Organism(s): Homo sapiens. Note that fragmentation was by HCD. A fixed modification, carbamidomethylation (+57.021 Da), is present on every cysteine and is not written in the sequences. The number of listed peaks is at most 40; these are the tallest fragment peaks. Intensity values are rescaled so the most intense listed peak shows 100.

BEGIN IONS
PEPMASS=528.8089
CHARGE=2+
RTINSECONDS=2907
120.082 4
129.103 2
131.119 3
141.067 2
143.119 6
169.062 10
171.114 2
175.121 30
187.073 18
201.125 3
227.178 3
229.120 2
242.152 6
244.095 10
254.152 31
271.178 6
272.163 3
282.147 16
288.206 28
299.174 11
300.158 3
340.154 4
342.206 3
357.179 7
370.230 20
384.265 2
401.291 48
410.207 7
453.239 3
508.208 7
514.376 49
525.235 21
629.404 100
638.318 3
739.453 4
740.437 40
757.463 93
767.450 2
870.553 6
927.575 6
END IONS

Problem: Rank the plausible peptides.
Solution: EGIQDIILR (confidence 99%)

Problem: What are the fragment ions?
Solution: {"internal GI-CO": 143.119, "b2-H2O": 169.062, "internal GI": 171.114, "y1": 175.121, "b2": 187.073, "internal DI-CO": 201.125, "internal II": 227.178, "internal DI": 229.120, "internal IQ": 242.152, "internal QD": 244.095, "y2-NH3": 271.178, "a3": 272.163, "b3-H2O": 282.147, "y2": 288.206, "internal GIQ": 299.174, "b3": 300.158, "internal DII": 342.206, "internal IQD": 357.179, "y6-H2O^2": 370.230, "y3-NH3": 384.265, "y3": 401.291, "b4-H2O": 410.207, "y4": 514.376, "b5-H2O": 525.235, "y5": 629.404, "b6-H2O": 638.318, "y6-H2O": 739.453, "y6-NH3": 740.437, "y6": 757.463, "y7": 870.553, "y8": 927.575}

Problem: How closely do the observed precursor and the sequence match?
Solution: Theory gives m/z 528.8060; the error is then +5.4 ppm.

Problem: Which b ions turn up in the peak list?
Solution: b2 and b3.